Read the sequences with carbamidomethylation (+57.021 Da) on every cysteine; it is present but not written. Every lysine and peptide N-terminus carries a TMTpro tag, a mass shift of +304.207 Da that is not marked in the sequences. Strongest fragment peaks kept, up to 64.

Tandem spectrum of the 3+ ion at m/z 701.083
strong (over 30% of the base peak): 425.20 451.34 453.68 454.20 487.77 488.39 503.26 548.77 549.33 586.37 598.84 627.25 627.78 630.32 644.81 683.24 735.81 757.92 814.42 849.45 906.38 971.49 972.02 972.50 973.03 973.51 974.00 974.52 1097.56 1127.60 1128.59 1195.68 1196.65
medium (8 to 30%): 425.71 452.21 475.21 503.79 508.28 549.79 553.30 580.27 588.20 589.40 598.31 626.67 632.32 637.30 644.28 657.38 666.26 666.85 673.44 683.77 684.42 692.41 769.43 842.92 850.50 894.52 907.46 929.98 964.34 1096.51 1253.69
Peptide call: LVDRADLAELLLGATAR - 0.75; alternatively none of these - 0.25
Precursor neutral mass: 2100.227 Da
Assigned peaks: y(5) = 475.21, b(6)++ = 487.77, y(10)++ = 508.28, b(8)++ = 580.27, y(6) = 588.20, y(6) M+1 = 589.40, b(3) = 632.32, b(9)++ = 644.81, y(13)++ = 657.38, y(14)++ = 735.81, b(11)++ = 757.92, y(8) = 814.42, y(16)++ or b(13)++ = 842.92, b(16)++ = 964.34, b(6) = 974.52, y(11) = 1127.60

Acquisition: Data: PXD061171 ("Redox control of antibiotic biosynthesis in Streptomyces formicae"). Organism of origin: Streptomyces formicae. Recorded for this sample: material: whole-cell biomass; medium: SFM agar; time: 5 days growth. Proteins were proteolysed with trypsin. How were the spectra acquired? On Orbitrap Eclipse, using CID. Fragment tolerance: 0.5 m/z.